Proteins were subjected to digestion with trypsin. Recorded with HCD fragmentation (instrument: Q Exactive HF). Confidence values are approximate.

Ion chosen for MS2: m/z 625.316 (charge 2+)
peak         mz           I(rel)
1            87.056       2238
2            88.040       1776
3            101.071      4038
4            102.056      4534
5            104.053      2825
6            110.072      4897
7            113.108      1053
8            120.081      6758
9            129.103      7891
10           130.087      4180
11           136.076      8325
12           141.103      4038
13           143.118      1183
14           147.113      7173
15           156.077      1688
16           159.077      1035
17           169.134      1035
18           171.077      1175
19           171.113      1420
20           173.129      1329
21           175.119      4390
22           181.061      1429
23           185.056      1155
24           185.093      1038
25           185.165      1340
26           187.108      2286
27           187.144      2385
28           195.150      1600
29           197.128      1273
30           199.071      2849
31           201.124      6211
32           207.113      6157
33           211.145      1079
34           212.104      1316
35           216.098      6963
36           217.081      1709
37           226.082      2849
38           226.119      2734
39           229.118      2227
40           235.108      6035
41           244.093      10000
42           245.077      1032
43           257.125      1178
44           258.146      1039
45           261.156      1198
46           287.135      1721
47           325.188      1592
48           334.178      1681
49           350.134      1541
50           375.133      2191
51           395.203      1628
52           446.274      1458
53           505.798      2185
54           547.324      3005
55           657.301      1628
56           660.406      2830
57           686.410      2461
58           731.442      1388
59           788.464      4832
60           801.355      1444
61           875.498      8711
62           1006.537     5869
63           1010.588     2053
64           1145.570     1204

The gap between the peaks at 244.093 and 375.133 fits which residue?
With a residue mass of 131.040, methionine (M) matches the gap of 131.040.

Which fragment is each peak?
175.119	y1
446.274	y4
547.324	y5
660.406	y6
731.442	y7
788.464	y8
875.498	y9
1006.537	y10
244.093	b2
375.133	b3
226.082	b2-H2O
87.056	a1
216.098	a2
102.056	imm. E
104.053	imm. M

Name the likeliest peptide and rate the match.
NEMSGALTGLTR (prob. 0.99)

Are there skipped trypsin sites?
No missed sites.

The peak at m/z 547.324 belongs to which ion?
At m/z 547.324: y5, corresponding to the last 5 residues (TGLTR), charge 1+.

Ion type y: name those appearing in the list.
y1, y4, y5, y6, y7, y8, y9 and y10.

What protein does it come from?
Threonine--tRNA ligase, cytoplasmic (tars-1, P52709, Caenorhabditis elegans), residues 442 to 453.